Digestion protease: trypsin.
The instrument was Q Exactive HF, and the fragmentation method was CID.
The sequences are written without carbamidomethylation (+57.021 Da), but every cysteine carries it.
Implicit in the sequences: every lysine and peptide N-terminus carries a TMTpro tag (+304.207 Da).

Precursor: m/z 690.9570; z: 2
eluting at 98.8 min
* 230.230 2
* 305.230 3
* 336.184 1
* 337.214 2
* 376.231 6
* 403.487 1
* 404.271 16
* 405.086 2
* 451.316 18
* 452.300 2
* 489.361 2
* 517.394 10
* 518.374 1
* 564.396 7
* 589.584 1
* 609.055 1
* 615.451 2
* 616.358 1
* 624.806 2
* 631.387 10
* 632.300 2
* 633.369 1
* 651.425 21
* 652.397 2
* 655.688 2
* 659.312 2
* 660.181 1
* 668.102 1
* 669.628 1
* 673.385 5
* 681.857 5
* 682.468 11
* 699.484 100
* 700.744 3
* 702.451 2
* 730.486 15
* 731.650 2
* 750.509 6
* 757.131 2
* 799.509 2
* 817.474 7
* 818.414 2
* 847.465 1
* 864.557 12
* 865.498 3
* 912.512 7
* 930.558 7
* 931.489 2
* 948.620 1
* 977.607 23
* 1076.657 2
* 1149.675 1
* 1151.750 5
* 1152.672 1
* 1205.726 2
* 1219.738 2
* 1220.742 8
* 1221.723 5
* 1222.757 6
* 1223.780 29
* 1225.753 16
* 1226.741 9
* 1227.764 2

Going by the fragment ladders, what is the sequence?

Taking the precursor at m/z 690.9570 with its charge of 2+, we get a neutral mass of 1379.899 Da.

y series | from C-terminus | start H2O + H+ (19.018):
y1 451.316: +432.298 = K(+304.21)
y2 564.396: +113.080 = L/I
y3 651.425: +87.029 = S
y4 750.509: +99.084 = V
y5 864.557: +114.048 = N
What is left from the last y ion to MH+: 516.35 = possibly L/I + V, after taking off the terminal +304.21

b ions: N-terminus first, starting mass one proton (1.007):
b1 404.271: +403.264 = V with the terminal +304.21
b3 631.387: +227.116 = possibly L/I + N, or Q + V
b ion 817.474: +186.087 = possibly W, or S + V
b ion 930.558: +113.084 = L/I
From the last b ion to the whole peptide (MH+ - H2O): 432.34 = K(+304.21)

Across the two ladders, b 404.271 to the complement of y 864.557: 113.09 = L/I

So the match is VLNVSIK, and its mass works out to 1379.900 Da. The steps do not tell L from I, so the letters chosen there are not shown by the ladders.

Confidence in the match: 99%
Annotated peaks: b1 404.271 | y1 451.316 | a2 489.361 | y2 564.396 | b3 631.387 | y3 651.425 | parent-NH3 2+ 682.468 | b4 730.486 | y4 750.509 | b5-H2O 799.509 | b5 817.474 | y5 864.557 | b6 930.558 | y6 977.607